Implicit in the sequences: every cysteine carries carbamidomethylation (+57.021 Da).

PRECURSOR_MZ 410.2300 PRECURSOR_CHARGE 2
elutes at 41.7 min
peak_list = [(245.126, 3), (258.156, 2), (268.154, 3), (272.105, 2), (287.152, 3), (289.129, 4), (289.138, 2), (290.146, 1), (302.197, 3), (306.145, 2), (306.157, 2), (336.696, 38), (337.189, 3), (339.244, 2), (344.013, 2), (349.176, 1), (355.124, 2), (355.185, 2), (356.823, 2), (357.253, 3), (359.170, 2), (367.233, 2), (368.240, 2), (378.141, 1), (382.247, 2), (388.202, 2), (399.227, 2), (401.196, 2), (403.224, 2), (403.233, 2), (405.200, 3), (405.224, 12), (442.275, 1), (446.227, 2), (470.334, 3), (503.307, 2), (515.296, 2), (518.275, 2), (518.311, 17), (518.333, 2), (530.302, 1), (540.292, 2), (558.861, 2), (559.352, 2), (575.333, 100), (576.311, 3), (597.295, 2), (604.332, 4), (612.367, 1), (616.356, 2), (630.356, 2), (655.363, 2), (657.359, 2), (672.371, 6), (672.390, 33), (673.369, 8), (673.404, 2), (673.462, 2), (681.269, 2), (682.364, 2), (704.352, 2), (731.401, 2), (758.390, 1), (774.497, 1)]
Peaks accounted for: 306.16 = y2 +MR; 405.22 = y3 +V; 518.31 = y4 +L; 575.33 = y5 +G; 672.39 = y6 +P; 336.70 = y6²⁺; 245.13 = b2 +FP; 289.13 = y2-NH3; 388.20 = y3-NH3; 655.36 = y6-NH3; 367.23 = int. PGLV
Peptide: FPGLVMR, very high, 99%
Mods: none
Monoisotopic mass: 818.4473 Da
Backbone bonds with an ion: 5 of 6
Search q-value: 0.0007
From protein: TATA-box-binding protein (tbp, A0ABY6HRB7)
Position in protein: 45-51
Observed mass: 818.445 Da
Stretches of unproven order: M6-R7

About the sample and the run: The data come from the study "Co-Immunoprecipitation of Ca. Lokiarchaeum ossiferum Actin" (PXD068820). organism=Candidatus Lokiarchaeum ossiferum. Experimental condition: material: formaldehyde-crosslinked cell lysate; treatment: IgG beads (control); extract: immunoprecipitation, on-bead digest. Proteolysis was carried out with trypsin. Instrument: timsTOF HT.